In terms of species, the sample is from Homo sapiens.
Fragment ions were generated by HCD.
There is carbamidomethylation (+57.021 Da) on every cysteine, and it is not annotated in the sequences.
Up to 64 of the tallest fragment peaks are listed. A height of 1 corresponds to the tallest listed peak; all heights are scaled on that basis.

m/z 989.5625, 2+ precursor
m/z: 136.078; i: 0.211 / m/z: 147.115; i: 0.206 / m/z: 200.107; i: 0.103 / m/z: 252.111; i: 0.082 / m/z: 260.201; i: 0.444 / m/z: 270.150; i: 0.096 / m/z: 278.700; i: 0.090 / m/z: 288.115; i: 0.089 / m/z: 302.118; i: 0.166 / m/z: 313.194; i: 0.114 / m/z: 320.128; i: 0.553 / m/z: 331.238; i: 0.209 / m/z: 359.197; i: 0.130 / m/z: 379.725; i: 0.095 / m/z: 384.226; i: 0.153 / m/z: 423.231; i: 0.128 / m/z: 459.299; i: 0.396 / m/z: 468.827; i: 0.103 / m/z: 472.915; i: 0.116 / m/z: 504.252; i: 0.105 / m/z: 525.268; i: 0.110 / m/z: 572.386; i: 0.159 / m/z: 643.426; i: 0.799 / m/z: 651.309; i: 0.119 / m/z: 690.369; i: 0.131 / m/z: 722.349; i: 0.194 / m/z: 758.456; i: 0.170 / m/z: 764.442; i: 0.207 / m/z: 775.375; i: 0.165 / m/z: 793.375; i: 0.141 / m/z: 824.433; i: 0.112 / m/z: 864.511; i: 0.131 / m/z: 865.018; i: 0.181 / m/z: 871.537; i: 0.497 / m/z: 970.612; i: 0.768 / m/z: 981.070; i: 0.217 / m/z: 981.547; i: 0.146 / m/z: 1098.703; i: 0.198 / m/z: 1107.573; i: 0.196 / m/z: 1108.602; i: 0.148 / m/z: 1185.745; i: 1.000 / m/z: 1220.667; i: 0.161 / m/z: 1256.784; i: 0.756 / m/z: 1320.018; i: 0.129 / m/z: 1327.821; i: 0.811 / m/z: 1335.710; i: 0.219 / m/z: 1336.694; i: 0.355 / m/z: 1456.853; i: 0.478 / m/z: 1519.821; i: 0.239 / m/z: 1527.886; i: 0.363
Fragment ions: 147.12 y1; 260.20 y2; 331.24 y3; 459.30 y4; 572.39 y5; 643.43 y6; 758.46 y7; 871.54 y8; 970.61 y9; 1098.70 y10; 981.07 parent-NH3(2+); 313.19 int(ALQ)
Top hit: [Acetyl]-GEANPKLQKVLDALQAIK (highly likely, 85%); or none of these (less likely, 15%)
Modifications: acetylation on the N-terminus
Monoisotopic mass: 1977.1259 Da
Explained intensity: 32%
Bonds covered: 10 of 17
Protein match: Carbonic anhydrase 1 (CA1, P00915)
Location: 152-169
Species: Homo sapiens
Observed mass: 1977.110 Da